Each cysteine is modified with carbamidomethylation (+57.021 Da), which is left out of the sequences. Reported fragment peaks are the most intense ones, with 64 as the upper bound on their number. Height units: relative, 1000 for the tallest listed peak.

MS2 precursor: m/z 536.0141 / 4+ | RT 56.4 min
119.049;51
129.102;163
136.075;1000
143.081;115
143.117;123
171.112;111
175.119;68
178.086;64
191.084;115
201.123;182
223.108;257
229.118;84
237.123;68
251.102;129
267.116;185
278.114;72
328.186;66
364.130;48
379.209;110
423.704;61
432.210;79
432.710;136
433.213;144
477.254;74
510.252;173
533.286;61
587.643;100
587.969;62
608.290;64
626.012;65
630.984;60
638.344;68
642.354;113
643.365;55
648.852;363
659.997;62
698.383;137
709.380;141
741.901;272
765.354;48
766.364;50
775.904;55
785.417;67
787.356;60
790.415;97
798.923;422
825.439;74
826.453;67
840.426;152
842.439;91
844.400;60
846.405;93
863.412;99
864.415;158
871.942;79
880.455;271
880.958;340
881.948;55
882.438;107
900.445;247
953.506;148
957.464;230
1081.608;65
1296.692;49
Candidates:
  YSMYNSVSQKLMAKMGFR, probability 99%
Modified residues: none
Elemental formula: C94H149N25O26S3
Precursor mass error: +0.2 ppm
Backbone bonds with an ion: 15 of 17
Residues the ladder does not order: S8-Q9, G16-F17
Peak assignments:
136.075	Imm-Y
175.119	y1
223.108	a2
251.102	b2
278.114	int. YN
364.130	b3-H2O
379.209	y3
477.254	y8++
510.252	y4
630.984	y16+++
638.344	y5
648.852	y11++
659.997	y17+++
698.383	y12++
709.380	y6
741.901	y13++
790.415	y14-NH3++
798.923	y14++
840.426	y7
871.942	y15-NH3++
880.455	y15++
880.958	y15++ isotope
953.506	y8
1081.608	y9
1296.692	y11

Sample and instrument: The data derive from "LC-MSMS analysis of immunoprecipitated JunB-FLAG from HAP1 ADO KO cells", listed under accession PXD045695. Origin (species): Homo sapiens. The sample: strain: HAP1; material: cells; genotype: ADO knockout, transfected with JUNB-FLAG plasmid; health: chronic myelogenous leukemia derived cell line; treatment: non-targeting control siRNA; dose: 25 nM siRNA; medium: IMDM; extract: JUNB-FLAG immunoprecipitation (Flag-Trap), Arg-C digest. Instrument: Orbitrap Eclipse; fragmentation: HCD.